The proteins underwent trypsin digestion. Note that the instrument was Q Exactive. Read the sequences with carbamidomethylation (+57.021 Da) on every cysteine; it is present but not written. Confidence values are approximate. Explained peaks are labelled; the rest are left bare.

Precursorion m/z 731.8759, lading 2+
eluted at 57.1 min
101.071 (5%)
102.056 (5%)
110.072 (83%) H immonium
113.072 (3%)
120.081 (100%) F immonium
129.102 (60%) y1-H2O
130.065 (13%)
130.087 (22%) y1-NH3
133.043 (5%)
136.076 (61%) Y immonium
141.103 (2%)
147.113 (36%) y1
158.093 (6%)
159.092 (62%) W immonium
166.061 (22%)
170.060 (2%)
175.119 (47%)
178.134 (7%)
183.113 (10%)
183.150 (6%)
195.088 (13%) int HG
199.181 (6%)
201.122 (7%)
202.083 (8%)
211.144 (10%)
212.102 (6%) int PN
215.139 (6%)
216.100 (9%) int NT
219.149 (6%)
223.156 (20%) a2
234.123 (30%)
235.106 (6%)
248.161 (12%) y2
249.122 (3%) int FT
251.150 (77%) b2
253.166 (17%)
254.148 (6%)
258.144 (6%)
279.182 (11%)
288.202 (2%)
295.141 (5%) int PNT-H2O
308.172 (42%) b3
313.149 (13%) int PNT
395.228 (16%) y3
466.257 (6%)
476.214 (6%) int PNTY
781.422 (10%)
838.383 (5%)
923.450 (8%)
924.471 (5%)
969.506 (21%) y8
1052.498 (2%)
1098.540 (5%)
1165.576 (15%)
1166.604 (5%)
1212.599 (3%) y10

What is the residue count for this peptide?
12 residues.

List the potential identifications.
  LHGWPNTYVFTK	0.99

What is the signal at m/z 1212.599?
The ion observed at m/z 1212.599 is y10. It represents the last 10 residues (GWPNTYVFTK), charge 1+.